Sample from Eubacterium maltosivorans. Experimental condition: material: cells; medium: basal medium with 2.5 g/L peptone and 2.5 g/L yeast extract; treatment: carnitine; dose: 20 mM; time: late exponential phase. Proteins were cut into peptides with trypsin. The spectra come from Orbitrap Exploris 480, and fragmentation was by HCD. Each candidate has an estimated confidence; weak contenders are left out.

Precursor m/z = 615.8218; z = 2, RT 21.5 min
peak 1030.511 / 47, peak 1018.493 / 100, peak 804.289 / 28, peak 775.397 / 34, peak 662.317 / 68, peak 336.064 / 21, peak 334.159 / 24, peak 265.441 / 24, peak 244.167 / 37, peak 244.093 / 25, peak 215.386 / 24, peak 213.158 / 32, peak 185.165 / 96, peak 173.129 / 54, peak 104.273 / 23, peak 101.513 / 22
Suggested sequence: VLDQLTMDAPK (strong)
Mods: none
Chemical formula: C53H91N13O18S
Calculated mass: 1229.6326 Da
Share of listed intensity explained: 60%
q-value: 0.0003
Species: Eubacterium maltosivorans
Precursor neutral mass: 1229.629 Da
Order not shown by the fragments: V1-L2, D3-Q4, T6-A9, P10-K11
Identified fragments:
- 185.165: a2
- 213.158: b2
- 244.093: int(DQ)
- 244.167: y2
- 662.317: y6
- 775.397: y7
- 1018.493: y9